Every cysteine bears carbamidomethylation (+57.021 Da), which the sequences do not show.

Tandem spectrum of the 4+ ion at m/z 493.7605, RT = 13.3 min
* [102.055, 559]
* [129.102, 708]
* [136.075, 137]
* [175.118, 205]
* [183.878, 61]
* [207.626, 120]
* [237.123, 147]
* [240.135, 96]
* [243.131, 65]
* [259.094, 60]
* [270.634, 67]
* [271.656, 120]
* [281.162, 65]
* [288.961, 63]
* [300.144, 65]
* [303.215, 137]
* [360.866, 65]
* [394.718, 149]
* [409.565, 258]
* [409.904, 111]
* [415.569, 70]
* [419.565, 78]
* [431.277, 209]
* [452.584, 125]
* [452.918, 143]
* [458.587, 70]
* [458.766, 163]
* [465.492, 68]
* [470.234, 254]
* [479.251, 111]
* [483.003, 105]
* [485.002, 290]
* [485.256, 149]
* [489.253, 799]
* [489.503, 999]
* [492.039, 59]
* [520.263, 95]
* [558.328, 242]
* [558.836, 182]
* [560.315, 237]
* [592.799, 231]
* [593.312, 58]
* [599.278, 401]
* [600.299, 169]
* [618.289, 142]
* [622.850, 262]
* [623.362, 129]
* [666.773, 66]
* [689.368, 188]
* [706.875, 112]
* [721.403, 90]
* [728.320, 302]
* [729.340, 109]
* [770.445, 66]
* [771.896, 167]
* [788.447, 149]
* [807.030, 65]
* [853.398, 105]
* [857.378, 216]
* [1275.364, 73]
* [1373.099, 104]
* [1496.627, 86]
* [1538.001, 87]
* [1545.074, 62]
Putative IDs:
1. (ac)-ARAEEEEKAKVEEQKR (secure)
Molecular formula: C81H138N26O31 | Calculated monoisotopic mass: 1971.0021 Da | Error: +5.4 ppm | Bonds covered: 11 of 15 | Protein match: Caldesmon (CALD1, Q05682) | Taxon: Homo sapiens | Order not fixed by the main ion series: A1-E4, K8-A9
Peak labels: [(102.055, "E immonium"), (175.118, "y1"), (207.626, "y3-NH3^2"), (259.094, "int. EE"), (271.656, "y4-H2O^2"), (300.144, "b5^2"), (303.215, "y2"), (394.718, "y6^2"), (415.569, "y10^3"), (431.277, "y3"), (458.587, "y11^3"), (458.766, "y7^2"), (470.234, "b4"), (489.253, "precursor-H2O^4"), (489.503, "precursor-NH3^4"), (558.328, "y9^2"), (560.315, "y4"), (592.799, "b10^2"), (599.278, "b5"), (622.850, "y10^2"), (689.368, "y5"), (728.320, "b6"), (857.378, "b7")]

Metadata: This sample is of Homo sapiens origin. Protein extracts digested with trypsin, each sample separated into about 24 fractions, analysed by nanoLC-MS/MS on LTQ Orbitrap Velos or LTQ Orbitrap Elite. Proteolysis: trypsin. Ions fragmented via HCD.